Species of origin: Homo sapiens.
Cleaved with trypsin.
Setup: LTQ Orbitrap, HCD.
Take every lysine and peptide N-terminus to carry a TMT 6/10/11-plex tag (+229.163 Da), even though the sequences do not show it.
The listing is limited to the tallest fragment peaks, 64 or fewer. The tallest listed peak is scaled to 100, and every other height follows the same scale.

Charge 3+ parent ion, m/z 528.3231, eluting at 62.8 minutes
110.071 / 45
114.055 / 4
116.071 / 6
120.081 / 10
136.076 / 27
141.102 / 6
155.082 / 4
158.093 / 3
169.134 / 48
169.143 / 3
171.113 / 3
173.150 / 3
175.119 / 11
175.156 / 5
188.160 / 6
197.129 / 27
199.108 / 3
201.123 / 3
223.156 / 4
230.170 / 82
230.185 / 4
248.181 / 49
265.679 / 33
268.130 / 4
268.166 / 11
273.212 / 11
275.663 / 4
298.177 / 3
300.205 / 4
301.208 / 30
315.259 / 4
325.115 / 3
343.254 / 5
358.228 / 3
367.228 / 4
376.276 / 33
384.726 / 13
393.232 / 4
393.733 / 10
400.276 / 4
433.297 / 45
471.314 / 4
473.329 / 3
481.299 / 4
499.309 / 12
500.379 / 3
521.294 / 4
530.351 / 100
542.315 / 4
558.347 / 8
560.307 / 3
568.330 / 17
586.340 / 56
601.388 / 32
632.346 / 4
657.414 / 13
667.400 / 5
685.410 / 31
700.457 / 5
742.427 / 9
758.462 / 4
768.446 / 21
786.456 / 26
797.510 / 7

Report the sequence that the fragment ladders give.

With m/z 528.3231 and charge 3+, the precursor has a neutral mass of 1581.947 Da.

y ions: C-terminus first, starting mass water plus a proton (19.018):
y1 376.276: +357.258 = K(+229.16)
y2 433.297: +57.021 = G
y3 530.351: +97.054 = P
y4 601.388: +71.037 = A
y5 700.457: +99.069 = V
y6 797.510: +97.053 = P
Delta (MH+ - last y): 785.44 = residues not identified by this step

Here is the b series, read from the N-terminus and starting from a proton (1.007):
b1 301.208: +300.201 = A with the terminal +229.16
b3 499.309: +198.101 = a gap consistent with P + T
b4 586.340: +87.031 = S
b5 685.410: +99.070 = V
b6 786.456: +101.046 = T

The steps fix A[198.101 Da]SVTPVAPGK, where a mass stands for residues that they leave open.

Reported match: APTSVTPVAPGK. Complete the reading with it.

198.101 Da is PT, whose residues add up to 198.100.
Its calculated mass is 1581.950 Da, and the precursor gives 1581.947.

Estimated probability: 99%
Fragment matches: 155.08: int(PG), 169.13: int(PV-CO), 171.11: int(VA), 197.13: int(PV), 199.11: int(PT), 201.12: int(VT), 230.17: cleaved tag, 265.68: y3++, 268.17: int(PVA), 273.21: a1, 298.18: int(VTP), 301.21: b1, 376.28: y1, 433.30: y2, 471.31: a3, 481.30: b3-H2O, 499.31: b3, 530.35: y3, 558.35: a4, 568.33: b4-H2O, 586.34: b4, 601.39: y4, 657.41: a5, 667.40: b5-H2O, 685.41: b5, 700.46: y5, 758.46: a6, 768.45: b6-H2O, 786.46: b6, 797.51: y6